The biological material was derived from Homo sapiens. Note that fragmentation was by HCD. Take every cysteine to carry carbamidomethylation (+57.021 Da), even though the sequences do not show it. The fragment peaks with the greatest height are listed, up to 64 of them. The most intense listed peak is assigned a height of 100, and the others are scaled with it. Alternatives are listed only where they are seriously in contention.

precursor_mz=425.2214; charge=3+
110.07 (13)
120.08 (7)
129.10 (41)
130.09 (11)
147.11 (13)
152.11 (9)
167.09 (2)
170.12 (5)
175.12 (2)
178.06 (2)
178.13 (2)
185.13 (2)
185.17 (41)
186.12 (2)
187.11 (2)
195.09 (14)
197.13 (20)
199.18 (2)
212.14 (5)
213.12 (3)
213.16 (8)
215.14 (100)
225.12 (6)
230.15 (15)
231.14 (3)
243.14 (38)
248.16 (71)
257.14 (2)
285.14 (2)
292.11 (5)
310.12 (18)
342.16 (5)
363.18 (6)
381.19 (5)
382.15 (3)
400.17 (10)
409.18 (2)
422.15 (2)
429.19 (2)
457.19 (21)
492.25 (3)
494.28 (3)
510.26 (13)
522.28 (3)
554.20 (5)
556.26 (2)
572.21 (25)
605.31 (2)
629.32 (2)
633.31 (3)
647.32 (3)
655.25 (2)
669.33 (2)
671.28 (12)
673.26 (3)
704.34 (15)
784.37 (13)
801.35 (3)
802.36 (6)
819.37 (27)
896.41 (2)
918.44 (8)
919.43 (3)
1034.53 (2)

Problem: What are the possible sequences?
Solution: LELVDGHFDTK
Est. probability: 99%

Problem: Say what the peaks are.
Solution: H immonium = 110.07; F immonium = 120.08; y1-H2O = 129.10; y1-NH3 = 130.09; y1 = 147.11; internal GH-CO = 167.09; internal LV-CO = 185.17; internal GH = 195.09; internal LV = 213.16; a2 = 215.14; b2-H2O = 225.12; y2-H2O = 230.15; y2-NH3 = 231.14; b2 = 243.14; y2 = 248.16; internal HF-CO = 257.14; internal HF = 285.14; internal DGH = 310.12; internal GHF = 342.16; internal HFD = 400.17; internal VDGH = 409.18; internal DGHF = 457.19; y4-H2O = 492.25; y4 = 510.26; y5 = 647.32; y6 = 704.34; y7-H2O = 801.35; y7 = 819.37; y8 = 918.44

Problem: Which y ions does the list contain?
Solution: y1, y2, y4, y5, y6, y7 and y8.